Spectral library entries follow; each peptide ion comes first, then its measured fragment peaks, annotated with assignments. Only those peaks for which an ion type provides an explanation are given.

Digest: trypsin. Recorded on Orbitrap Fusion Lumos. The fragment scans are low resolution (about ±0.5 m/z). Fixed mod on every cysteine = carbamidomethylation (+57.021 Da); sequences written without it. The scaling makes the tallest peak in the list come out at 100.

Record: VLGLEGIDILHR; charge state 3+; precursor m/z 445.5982
175.13 [8.5%] (y1)
185.19 [36.1%] (a2)
213.20 [12.6%] (b2)
312.23 [14.9%] (y2)
327.38 [4.2%] (y5^2)
383.85 [4.2%] (y6^2)
412.48 [15.2%] (y7^2)
425.32 [28.8%] (y3)
467.93 [29.9%] (y8-18^2)
476.95 [23.1%] (y8^2)
533.47 [10.5%] (y9^2)
538.37 [29.7%] (y4)
561.98 [38.2%] (y10^2)
569.45 [2.1%] (b6)
609.50 [2.6%] (y11-18^2)
618.59 [13.8%] (y11^2)
636.38 [3.8%] (y5-17)
653.40 [86.1%] (y5)
766.54 [19.4%] (y6)
797.54 [2.5%] (b8)
806.54 [3.0%] (y7-17)
823.53 [100.0%] (y7)
934.58 [14.7%] (y8-18)
935.69 [2.1%] (y8-18+i)
952.55 [76.8%] (y8)
1065.68 [2.3%] (y9)
1122.71 [7.1%] (y10)
Posterior probability: 99%

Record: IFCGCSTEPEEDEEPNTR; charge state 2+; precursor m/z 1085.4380
233.20 [2.5%] (a2)
261.19 [2.6%] (b2)
421.21 [2.7%] (b3)
470.30 [2.9%] (y4-17)
487.33 [19.8%] (y4)
616.26 [6.1%] (y5)
638.34 [1.1%] (b5)
745.34 [10.4%] (y6)
808.39 [1.6%] (b7-18)
860.37 [6.5%] (y7)
989.48 [6.7%] (y8)
1118.53 [3.1%] (y9)
1197.52 [6.0%] (y10-18)
1215.54 [100.0%] (y10)
1326.63 [5.8%] (y11-18)
1344.63 [17.7%] (y11)
1445.65 [14.9%] (y12)
1514.73 [2.0%] (y13-18)
1532.73 [23.5%] (y13)
1692.73 [6.9%] (y14)
1749.79 [16.8%] (y15)
1909.82 [5.2%] (y16)
Posterior probability: 99%